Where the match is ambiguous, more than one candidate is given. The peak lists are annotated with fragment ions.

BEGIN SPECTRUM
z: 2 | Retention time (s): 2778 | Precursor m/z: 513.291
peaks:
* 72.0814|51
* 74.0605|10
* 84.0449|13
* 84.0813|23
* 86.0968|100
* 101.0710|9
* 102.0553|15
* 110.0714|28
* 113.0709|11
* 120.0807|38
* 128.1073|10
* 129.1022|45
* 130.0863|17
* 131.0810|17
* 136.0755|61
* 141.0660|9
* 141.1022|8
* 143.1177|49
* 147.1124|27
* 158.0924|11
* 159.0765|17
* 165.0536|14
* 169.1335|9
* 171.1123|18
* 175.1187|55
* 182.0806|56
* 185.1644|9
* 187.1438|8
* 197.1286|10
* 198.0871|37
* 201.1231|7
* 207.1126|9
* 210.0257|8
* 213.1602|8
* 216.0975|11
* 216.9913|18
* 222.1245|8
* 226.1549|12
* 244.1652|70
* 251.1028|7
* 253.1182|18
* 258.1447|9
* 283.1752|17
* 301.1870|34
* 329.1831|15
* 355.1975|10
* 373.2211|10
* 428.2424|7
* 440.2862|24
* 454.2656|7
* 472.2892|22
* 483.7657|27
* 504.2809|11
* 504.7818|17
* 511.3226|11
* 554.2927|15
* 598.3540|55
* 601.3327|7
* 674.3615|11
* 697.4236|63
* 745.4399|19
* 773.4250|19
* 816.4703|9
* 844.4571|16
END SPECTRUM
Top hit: not identified
Neutral mass: 1024.567 Da

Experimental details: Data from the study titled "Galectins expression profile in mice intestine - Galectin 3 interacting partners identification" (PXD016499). organism=Mus musculus. Conditions of this sample: strain: C57BL/6; material: jejunum enterocytes. Digestion of the proteins employed trypsin. Fragmentation: HCD.